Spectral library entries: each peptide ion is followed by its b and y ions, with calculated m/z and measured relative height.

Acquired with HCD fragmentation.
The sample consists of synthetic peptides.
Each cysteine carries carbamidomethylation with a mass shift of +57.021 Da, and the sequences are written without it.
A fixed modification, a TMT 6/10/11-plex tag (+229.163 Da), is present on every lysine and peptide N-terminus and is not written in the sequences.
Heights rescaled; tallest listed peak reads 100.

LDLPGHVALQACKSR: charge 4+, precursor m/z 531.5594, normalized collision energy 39
Peak: 175.1190 / 9 y1; Peak: 262.1510 / 2 y2; Peak: 343.2543 / 10 b1; Peak: 390.2234 / 2 y4++; Peak: 425.7419 / 4 y5++; Peak: 431.7528 / 21 b6++
Peak: 458.2812 / 100 b2; Peak: 466.9328 / 6 y10+++; Peak: 485.9399 / 1 y11+++; Peak: 489.7712 / 10 y6++; Peak: 516.8056 / 5 b8++; Peak: 518.2908 / 3 y12+++
Peak: 546.3133 / 23 y7++; Peak: 571.3653 / 58 b3; Peak: 581.8318 / 87 y8++; Peak: 631.3660 / 58 y9++; Peak: 668.4180 / 12 b4; Peak: 699.8955 / 6 y10++
Peak: 725.4395 / 96 b5; Peak: 728.4062 / 10 y11++; Peak: 776.9326 / 7 y12++; Peak: 779.4395 / 4 y4; Peak: 850.4766 / 9 y5; Peak: 862.4984 / 4 b6
Peak: 978.5352 / 8 y6; Peak: 1091.6193 / 5 y7; Peak: 1162.6564 / 8 y8; Peak: 1261.7249 / 2 y9

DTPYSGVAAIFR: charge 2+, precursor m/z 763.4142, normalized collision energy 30
Peak: 175.1190 / 55 y1; Peak: 322.1874 / 9 y2; Peak: 345.1971 / 93 b1; Peak: 446.2448 / 100 b2; Peak: 706.3609 / 19 b4; Peak: 733.4355 / 13 y7
Peak: 820.4676 / 11 y8; Peak: 850.4144 / 22 b6; Peak: 949.4828 / 17 b7; Peak: 1020.5200 / 19 b8; Peak: 1080.5836 / 95 y10; Peak: 1091.5570 / 40 b9
Peak: 1181.6313 / 53 y11; Peak: 1204.6411 / 20 b10

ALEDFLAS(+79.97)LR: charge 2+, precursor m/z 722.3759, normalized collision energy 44
Peak: 175.1190 / 51 y1; Peak: 288.2030 / 16 y2; Peak: 301.2073 / 41 b1; Peak: 414.2914 / 19 b2; Peak: 543.3340 / 16 b3; Peak: 658.3609 / 100 b4
Peak: 805.4293 / 39 b5; Peak: 918.5134 / 15 b6; Peak: 989.5505 / 2 b7

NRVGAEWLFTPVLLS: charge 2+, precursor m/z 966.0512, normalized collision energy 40
Peak: 219.1339 / 10 y2; Peak: 332.2180 / 1 y3; Peak: 344.2131 / 4 b1; Peak: 500.3142 / 10 b2; Peak: 521.7852 / 74 b7++; Peak: 528.3392 / 2 y5
Peak: 578.3273 / 100 b8++; Peak: 599.3827 / 1 b3; Peak: 651.8615 / 59 b9++; Peak: 702.3853 / 44 b10++; Peak: 727.4412 / 5 b5; Peak: 750.9117 / 10 b11++
Peak: 800.4459 / 6 b12++; Peak: 856.4838 / 32 b6; Peak: 1042.5631 / 17 b7; Peak: 1155.6472 / 14 b8; Peak: 1302.7156 / 6 b9; Peak: 1332.7198 / 3 y12
Peak: 1403.7633 / 5 b10

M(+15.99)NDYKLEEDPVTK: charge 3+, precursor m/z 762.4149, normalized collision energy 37
Peak: 376.2757 / 16 y1; Peak: 377.2056 / 2 b1; Peak: 477.3234 / 23 y2; Peak: 563.8020 / 2 b5++; Peak: 576.3918 / 5 y3; Peak: 606.2755 / 4 b3
Peak: 620.3440 / 1 b6++; Peak: 673.4446 / 100 y4; Peak: 684.8653 / 2 b7++; Peak: 749.3866 / 2 b8++; Peak: 758.9530 / 3 y9++; Peak: 788.4716 / 7 y5
Peak: 806.9001 / 12 b9++; Peak: 840.4846 / 16 y10++; Peak: 897.9981 / 2 y11++; Peak: 917.5141 / 5 y6; Peak: 955.0196 / 5 y12++; Peak: 1046.5568 / 4 y7
Peak: 1159.6407 / 4 y8

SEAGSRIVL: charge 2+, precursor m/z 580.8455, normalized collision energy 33
Peak: 132.1019 / 5 y1; Peak: 231.1703 / 21 y2; Peak: 317.2022 / 14 b1; Peak: 409.2219 / 92 b6++; Peak: 446.2448 / 40 b2; Peak: 465.7639 / 38 b7++
Peak: 515.2982 / 100 b8++; Peak: 517.2819 / 17 b3; Peak: 574.3034 / 12 b4; Peak: 644.4090 / 8 y6; Peak: 661.3354 / 8 b5; Peak: 715.4461 / 36 y7
Peak: 844.4887 / 16 y8

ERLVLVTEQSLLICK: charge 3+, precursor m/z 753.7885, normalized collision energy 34
Peak: 325.1989 / 7 y3++; Peak: 376.2757 / 34 y1; Peak: 420.7789 / 3 b5++; Peak: 470.3131 / 7 b6++; Peak: 520.8369 / 3 b7++; Peak: 536.3064 / 62 y2
Peak: 585.3582 / 24 b8++; Peak: 649.3904 / 100 y3; Peak: 692.9035 / 52 b10++; Peak: 749.4456 / 34 b11++; Peak: 762.4745 / 38 y4; Peak: 805.9875 / 24 b12++
Peak: 862.5296 / 3 b13++; Peak: 875.5586 / 10 y5; Peak: 939.6189 / 3 b6; Peak: 962.5906 / 7 y6; Peak: 1169.7091 / 7 b8

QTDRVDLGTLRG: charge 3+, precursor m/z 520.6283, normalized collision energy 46
Peak: 232.1404 / 9 y2; Peak: 308.6925 / 1 y6++; Peak: 345.2245 / 10 y3; Peak: 358.2288 / 37 b1; Peak: 365.7059 / 20 b4++; Peak: 366.2060 / 5 y7++
Peak: 415.2401 / 6 b5++; Peak: 446.2722 / 14 y4; Peak: 459.2765 / 26 b2; Peak: 472.7536 / 66 b6++; Peak: 493.7907 / 14 y9++; Peak: 503.2936 / 51 y5
Peak: 529.2956 / 6 b7++; Peak: 557.8063 / 25 b8++; Peak: 574.3034 / 66 b3; Peak: 601.8280 / 3 y11++; Peak: 608.3302 / 8 b9++; Peak: 616.3777 / 100 y6
Peak: 664.8722 / 2 b10++; Peak: 731.4046 / 42 y7; Peak: 830.4730 / 18 y8; Peak: 1114.6053 / 2 b8

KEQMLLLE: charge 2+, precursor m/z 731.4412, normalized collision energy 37
Peak: 148.0604 / 3 y1; Peak: 261.1445 / 7 y2; Peak: 488.2885 / 84 b4++; Peak: 544.8306 / 100 b5++; Peak: 601.3726 / 43 b6++; Peak: 657.9146 / 6 b7++
Peak: 716.4707 / 2 b2; Peak: 844.5293 / 4 b3; Peak: 975.5698 / 5 b4; Peak: 1088.6538 / 4 b5; Peak: 1201.7379 / 2 b6

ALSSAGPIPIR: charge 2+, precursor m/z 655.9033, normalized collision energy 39
Peak: 175.1190 / 100 y1; Peak: 288.2030 / 4 y2; Peak: 301.2073 / 89 b1; Peak: 385.2558 / 40 y3; Peak: 414.2914 / 39 b2; Peak: 501.3234 / 21 b3
Peak: 588.3555 / 23 b4; Peak: 595.3926 / 8 y5; Peak: 652.4141 / 14 y6; Peak: 659.3926 / 24 b5; Peak: 716.4140 / 83 b6; Peak: 723.4512 / 9 y7
Peak: 810.4832 / 10 y8; Peak: 813.4668 / 8 b7; Peak: 897.5153 / 23 y9; Peak: 926.5508 / 26 b8; Peak: 1010.5993 / 21 y10; Peak: 1023.6036 / 1 b9
Peak: 1136.6876 / 8 b10

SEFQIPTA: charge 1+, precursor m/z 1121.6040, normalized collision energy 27
Peak: 288.1554 / 2 y3; Peak: 317.2022 / 1 b1; Peak: 446.2448 / 5 b2; Peak: 593.3132 / 6 b3; Peak: 721.3718 / 48 b4; Peak: 834.4559 / 100 b5
Peak: 931.5087 / 1 b6; Peak: 1032.5563 / 3 b7

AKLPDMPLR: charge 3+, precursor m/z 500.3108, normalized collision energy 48
Peak: 175.1190 / 77 y1; Peak: 288.2030 / 3 y2; Peak: 301.2073 / 19 b1; Peak: 329.7362 / 22 b2++; Peak: 385.2558 / 16 y3; Peak: 386.2783 / 26 b3++
Peak: 492.3181 / 100 b5++; Peak: 516.2963 / 63 y4; Peak: 557.8384 / 4 b6++; Peak: 631.3232 / 2 y5; Peak: 658.4652 / 3 b2; Peak: 728.3760 / 6 y6
Peak: 841.4600 / 1 y7; Peak: 983.6290 / 1 b5